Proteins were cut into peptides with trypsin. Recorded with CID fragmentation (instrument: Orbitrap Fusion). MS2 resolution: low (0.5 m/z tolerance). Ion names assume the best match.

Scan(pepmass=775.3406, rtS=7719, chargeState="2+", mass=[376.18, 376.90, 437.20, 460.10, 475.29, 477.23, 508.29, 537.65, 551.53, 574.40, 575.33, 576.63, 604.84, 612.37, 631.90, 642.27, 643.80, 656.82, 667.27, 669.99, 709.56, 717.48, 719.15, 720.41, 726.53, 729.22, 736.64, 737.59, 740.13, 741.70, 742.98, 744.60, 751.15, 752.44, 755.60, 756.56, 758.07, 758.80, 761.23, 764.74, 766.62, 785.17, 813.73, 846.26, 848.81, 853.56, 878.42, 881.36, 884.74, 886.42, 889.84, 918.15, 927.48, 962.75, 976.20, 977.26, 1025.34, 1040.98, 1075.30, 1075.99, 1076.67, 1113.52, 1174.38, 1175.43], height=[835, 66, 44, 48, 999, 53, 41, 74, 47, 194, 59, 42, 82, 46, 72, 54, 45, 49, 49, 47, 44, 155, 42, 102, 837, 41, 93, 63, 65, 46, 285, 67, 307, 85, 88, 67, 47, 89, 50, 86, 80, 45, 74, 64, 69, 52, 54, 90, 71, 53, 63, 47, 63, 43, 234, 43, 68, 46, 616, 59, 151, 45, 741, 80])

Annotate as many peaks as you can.
y1 376.18; y2 475.29; y3 574.40; y6 927.48; y8 1113.52; b4 437.20; b9 976.20; b10 1075.30; b11 1174.38; precursor-H3PO4^2 726.53; precursor-H2O^2 766.62; y3 M+1 575.33; b11 M+1 1175.43

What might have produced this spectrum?
(+42.01)-AGS(+79.97)VADS(+79.97)DAVVK(+229.16)
Conf.: very strong

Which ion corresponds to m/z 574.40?
The peak at m/z 574.40 is the ion y3, which here means the last 3 residues (VVK), charge 1+.

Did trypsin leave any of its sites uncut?
No missed sites.